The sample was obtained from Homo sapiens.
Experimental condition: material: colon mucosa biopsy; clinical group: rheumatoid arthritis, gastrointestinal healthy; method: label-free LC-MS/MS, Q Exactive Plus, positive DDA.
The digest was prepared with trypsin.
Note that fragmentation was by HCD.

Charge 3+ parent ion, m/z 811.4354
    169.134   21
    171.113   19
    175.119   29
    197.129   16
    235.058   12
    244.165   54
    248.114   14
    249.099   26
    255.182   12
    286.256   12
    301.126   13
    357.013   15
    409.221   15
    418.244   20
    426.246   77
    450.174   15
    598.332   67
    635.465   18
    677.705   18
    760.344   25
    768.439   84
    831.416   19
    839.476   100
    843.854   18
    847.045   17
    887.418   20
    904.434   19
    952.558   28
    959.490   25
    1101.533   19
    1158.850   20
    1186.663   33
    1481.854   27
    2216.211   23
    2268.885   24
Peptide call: QHNSGPNSKPVVSFIAGLTAPPGR selected as M+1 (probable)
Modifications: none
Elemental formula: C107H171N33O32
Backbone bonds with an ion: 8 of 23
Protein: Succinate--CoA ligase [ADP/GDP-forming] subunit alpha, mitochondrial (SUCLG1, P53597)
Species: Homo sapiens
Measured neutral mass: 2431.284 Da (M+1 peak)
Residues whose order the peaks leave open: Q1-K9, P10-V12, S13-F14, G17-L18, T19-A20, P21-G23
Explained peaks: internal PV-CO at 169.134, internal GL at 171.113, y1 at 175.119, internal PV at 197.129, b2-H2O at 248.114, b2-NH3 at 249.099, y4-NH3 at 409.221, y4 at 426.246, b4-NH3 at 450.174, y6 at 598.332, y8 at 768.439, y9 at 839.476, y10 at 952.558, b19-NH3^2 at 959.490, y12 at 1186.663, y15 at 1481.854